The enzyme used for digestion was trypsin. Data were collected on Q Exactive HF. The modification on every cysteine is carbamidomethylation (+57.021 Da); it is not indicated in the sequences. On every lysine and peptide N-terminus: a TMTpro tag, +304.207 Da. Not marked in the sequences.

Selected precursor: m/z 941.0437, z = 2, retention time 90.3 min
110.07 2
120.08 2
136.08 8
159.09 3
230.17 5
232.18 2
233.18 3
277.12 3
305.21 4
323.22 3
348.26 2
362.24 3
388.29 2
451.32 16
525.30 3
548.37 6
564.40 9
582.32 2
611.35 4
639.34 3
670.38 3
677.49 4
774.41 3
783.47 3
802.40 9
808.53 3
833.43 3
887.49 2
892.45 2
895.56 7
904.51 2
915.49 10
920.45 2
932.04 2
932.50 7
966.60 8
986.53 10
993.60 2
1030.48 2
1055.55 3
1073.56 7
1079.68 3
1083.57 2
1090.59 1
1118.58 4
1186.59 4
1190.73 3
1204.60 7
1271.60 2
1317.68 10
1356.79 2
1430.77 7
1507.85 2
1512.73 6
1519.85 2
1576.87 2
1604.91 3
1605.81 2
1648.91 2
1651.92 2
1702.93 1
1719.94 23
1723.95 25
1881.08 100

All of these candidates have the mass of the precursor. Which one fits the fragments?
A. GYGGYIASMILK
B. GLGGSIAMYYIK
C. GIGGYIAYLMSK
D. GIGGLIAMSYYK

A, namely GYGGYIASMILK. A count of matched b and y ions gives 20 for A, 6 for B, 4 for C and 4 for D.

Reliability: 99%
Marked peaks: {"Imm-Y": 136.08, "intact tag": 305.21, "b1": 362.24, "y1": 451.32, "b2": 525.30, "y2": 564.40, "b3": 582.32, "a4": 611.35, "b4": 639.34, "y10-17(2+)": 670.38, "y3": 677.49, "a5": 774.41, "b5": 802.40, "y4": 808.53, "a6": 887.49, "y5": 895.56, "b6": 915.49, "precursor-18(2+)": 932.04, "y6": 966.60, "b7": 986.53, "b8-18": 1055.55, "b8": 1073.56, "y7": 1079.68, "b9-18": 1186.59, "b9": 1204.60, "b10": 1317.68, "y10": 1356.79, "b11": 1430.77, "y11": 1519.85, "precursor": 1881.08}